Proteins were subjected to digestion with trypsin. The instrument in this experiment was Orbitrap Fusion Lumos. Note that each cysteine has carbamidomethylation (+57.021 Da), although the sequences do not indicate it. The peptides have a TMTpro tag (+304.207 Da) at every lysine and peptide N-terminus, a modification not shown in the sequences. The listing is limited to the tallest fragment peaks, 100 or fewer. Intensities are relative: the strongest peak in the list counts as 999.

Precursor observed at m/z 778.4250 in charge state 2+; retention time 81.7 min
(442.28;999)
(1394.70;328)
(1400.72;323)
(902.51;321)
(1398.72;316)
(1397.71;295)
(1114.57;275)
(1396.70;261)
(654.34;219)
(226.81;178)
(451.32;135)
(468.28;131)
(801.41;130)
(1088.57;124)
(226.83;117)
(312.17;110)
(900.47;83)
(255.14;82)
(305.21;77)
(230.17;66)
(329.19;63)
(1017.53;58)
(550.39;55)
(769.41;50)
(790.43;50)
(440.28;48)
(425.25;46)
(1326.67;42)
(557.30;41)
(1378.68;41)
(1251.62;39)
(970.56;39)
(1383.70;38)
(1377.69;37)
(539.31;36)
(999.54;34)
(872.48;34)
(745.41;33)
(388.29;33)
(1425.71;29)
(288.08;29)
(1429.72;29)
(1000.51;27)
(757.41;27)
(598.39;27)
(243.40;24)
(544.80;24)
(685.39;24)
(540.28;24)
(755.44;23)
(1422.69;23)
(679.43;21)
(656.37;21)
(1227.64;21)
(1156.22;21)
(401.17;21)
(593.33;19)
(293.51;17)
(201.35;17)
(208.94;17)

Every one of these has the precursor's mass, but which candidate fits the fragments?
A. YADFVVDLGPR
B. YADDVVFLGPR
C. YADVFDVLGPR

Final answer: A, YADFVVDLGPR. Number of matched b and y ions: 15 for A, 10 for B and 12 for C.

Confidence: 99%
Labelled peaks:
329.19 → y3+ +GPR
442.28 → y4+ +L
557.30 → y5+ +D
656.37 → y6+ +V
755.44 → y7+ +V
902.51 → y8+ +F
1017.53 → y9+ +D
1088.57 → y10+ +A
468.28 → b1+ +Y
539.31 → b2+ +A
654.34 → b3+ +D
801.41 → b4+ +F
900.47 → b5+ +V
999.54 → b6+ +V
1114.57 → b7+ +D
255.14 → y2-NH3+
312.17 → y3-NH3+
425.25 → y4-NH3+
540.28 → y5-NH3+
1000.51 → y9-NH3+
440.28 → a1+
872.48 → a5+
305.21 → cleaved tag